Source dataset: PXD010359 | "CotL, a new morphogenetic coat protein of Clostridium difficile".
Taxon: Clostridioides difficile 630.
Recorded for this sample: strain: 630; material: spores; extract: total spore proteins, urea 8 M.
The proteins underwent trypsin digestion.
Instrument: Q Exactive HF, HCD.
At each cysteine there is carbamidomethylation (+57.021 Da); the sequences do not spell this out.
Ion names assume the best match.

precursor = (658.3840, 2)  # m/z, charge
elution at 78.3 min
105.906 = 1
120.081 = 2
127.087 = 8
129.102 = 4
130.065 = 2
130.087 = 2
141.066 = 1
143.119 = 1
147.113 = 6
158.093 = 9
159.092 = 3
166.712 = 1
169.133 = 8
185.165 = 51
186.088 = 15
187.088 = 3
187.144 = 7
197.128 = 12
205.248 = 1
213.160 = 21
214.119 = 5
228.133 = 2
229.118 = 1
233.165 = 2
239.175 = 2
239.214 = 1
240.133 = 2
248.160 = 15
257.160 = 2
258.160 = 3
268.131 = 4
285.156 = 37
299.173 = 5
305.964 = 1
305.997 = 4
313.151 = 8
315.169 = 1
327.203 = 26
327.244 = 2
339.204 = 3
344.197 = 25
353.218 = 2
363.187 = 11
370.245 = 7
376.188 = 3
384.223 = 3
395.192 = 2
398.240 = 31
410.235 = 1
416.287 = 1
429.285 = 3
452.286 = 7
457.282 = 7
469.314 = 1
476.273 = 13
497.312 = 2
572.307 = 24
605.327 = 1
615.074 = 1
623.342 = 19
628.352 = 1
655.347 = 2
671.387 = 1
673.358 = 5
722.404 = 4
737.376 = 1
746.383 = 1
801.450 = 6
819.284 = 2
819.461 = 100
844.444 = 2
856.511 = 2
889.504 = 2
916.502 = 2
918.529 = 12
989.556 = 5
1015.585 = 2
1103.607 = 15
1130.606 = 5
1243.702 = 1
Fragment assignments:
- y1, 147.113
- y2, 248.160
- y3, 363.187
- y4, 476.273
- y5, 623.342
- y6, 722.404
- y7, 819.461
- y7^2, 410.235
- y8, 918.529
- y10, 1103.607
- b2, 213.160
- b3, 327.203
- b4, 398.240
- b5, 497.312
- y1-H2O, 129.102
- y1-NH3, 130.087
- y5-H2O, 605.327
- y7-H2O, 801.450
- a2, 185.165
- a4, 370.245
- a5, 469.314
- internal NA-CO, 158.093
- internal VP-CO, 169.133
- internal NA, 186.088
- internal VP, 197.128
- internal VN, 214.119
- internal ID, 229.118
- internal VNA, 285.156
- internal PVF, 344.197
- internal FID, 376.188
- internal VNAV, 384.223
- internal PVFI, 457.282
- internal PVFID, 572.307
- internal PVFIDT, 673.358
- imm. F, 120.081
Top candidate: LVNAVPVFIDTK [near certain, 99%]
Chemical formula: C62H102N14O17 | Theoretical neutral mass: 1314.7547 Da | Error: -1.0 ppm | Explained intensity: 81% | Backbone bonds with an ion: 10 of 11 | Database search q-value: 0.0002 | Protein: Aminotransferase (aspC, Q18CJ7) | Position in protein: 132-143 | Protein's organism: Clostridioides difficile | Precursor neutral mass: 1314.753 Da